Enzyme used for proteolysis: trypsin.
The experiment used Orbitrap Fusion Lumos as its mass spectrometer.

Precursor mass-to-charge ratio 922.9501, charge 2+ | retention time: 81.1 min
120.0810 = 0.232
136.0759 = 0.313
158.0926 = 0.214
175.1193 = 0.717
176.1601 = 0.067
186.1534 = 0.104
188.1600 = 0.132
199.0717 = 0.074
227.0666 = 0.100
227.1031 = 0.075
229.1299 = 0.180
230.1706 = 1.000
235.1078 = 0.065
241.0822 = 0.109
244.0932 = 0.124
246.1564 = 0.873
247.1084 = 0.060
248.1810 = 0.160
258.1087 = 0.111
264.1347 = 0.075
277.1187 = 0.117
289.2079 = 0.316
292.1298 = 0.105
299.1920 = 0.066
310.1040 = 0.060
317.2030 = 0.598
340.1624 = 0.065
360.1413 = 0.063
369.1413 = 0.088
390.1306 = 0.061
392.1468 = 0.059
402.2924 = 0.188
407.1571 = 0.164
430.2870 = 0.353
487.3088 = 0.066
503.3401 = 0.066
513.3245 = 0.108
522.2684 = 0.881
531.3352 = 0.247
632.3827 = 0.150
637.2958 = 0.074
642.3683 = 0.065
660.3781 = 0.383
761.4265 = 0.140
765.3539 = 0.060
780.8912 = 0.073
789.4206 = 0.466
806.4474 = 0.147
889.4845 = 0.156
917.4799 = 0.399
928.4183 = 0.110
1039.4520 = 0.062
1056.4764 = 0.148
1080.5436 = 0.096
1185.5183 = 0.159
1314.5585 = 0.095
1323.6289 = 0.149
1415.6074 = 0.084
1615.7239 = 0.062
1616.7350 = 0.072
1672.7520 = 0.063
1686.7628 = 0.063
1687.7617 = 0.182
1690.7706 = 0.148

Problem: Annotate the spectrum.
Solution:
- 175.12: y1
- 246.16: y2
- 522.27: y4
- 637.30: y5
- 765.35: y6
- 928.42: y7
- 1056.48: y8
- 1185.52: y9
- 1314.56: y10
- 1415.61: y11
- 317.20: b1
- 430.29: b2
- 531.34: b3
- 660.38: b4
- 789.42: b5
- 917.48: b6
- 1080.54: b7
- 1323.63: b9
- 158.09: y1-NH3
- 229.13: y2-NH3
- 1039.45: y8-NH3
- 513.32: b3-H2O
- 642.37: b4-H2O
- 289.21: a1
- 402.29: a2
- 503.34: a3
- 632.38: a4
- 761.43: a5
- 889.48: a6
- 244.09: QD internal
- 258.11: EQ internal
- 264.13: QY-CO internal
- 277.12: FE internal
- 292.13: QY internal
- 360.14: TEE internal
- 392.15: DFE internal
- 407.16: YQD internal
- 120.08: immonium F
- 136.08: immonium Y
- 230.17: intact tag

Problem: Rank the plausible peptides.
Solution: [TMT6plex]-SLTEEQYQDFEAR (near certain)

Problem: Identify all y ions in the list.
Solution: y1, y2, y4, y5, y6, y7, y8, y9, y10 and y11.